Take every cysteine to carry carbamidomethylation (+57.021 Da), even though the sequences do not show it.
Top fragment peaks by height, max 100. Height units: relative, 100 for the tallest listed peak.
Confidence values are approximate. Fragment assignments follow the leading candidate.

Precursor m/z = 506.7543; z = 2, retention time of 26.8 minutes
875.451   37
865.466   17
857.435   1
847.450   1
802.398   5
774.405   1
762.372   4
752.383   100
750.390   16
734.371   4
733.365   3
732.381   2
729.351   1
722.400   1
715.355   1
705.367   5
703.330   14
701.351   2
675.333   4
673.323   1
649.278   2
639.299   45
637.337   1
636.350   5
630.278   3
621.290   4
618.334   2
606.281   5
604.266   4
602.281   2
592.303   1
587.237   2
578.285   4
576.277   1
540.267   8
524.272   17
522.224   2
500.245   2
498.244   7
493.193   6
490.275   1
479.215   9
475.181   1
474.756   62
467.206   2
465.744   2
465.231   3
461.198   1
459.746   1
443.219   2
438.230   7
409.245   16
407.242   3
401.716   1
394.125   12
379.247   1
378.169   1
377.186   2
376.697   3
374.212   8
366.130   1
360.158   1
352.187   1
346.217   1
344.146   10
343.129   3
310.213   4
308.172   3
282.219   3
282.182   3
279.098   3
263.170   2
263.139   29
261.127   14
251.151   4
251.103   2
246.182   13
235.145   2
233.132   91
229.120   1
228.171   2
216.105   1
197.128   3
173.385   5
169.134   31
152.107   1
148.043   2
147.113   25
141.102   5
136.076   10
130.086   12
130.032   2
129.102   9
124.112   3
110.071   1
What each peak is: 147.113 is y1, 246.182 is y2, 409.245 is y3, 524.272 is y4, 639.299 is y5, 752.383 is y6, 376.697 is y6++, 865.466 is y7, 261.127 is b2, 374.212 is b3, 604.266 is b5, 129.102 is y1-H2O, 130.086 is y1-NH3, 228.171 is y2-H2O, 621.290 is y5-H2O, 734.371 is y6-H2O, 847.450 is y7-H2O, 197.128 is b2-CH4SO, 310.213 is b3-CH4SO, 540.267 is b5-CH4SO, 703.330 is b6-CH4SO, 802.398 is b7-CH4SO, 233.132 is a2, 346.217 is a3, 474.756 is precursor-CH4SO++, 498.244 is precursor-NH3++, 229.120 is int. ID, 235.145 is int. YV-CO, 251.103 is int. DY-CO, 263.139 is int. YV, 279.098 is int. DY, 344.146 is int. IDD, 378.169 is int. DYV, 394.125 is int. DDY, 493.193 is int. DDYV, 136.076 is imm. Y
Match: M[+15.9949]IIDDYVK
Assignment confidence: 99%
Elemental formula: C45H73N9O15S | Monoisotopic mass: 1011.4947 Da | Precursor error: -0.6 ppm | Matched intensity: 72% | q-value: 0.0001 | Source protein: Succinate dehydrogenase hydrophobic membrane anchor subunit (FEAC_26470, A0A0D8FRM8) | Residues: 90-97 | Order not shown by the fragments: none

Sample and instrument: Sample: Ferrimicrobium acidiphilum DSM 19497. The sample: strain: DSM 19497; material: cells. The peptides result from digestion with trypsin. Instrument: Orbitrap Fusion; fragmentation: HCD.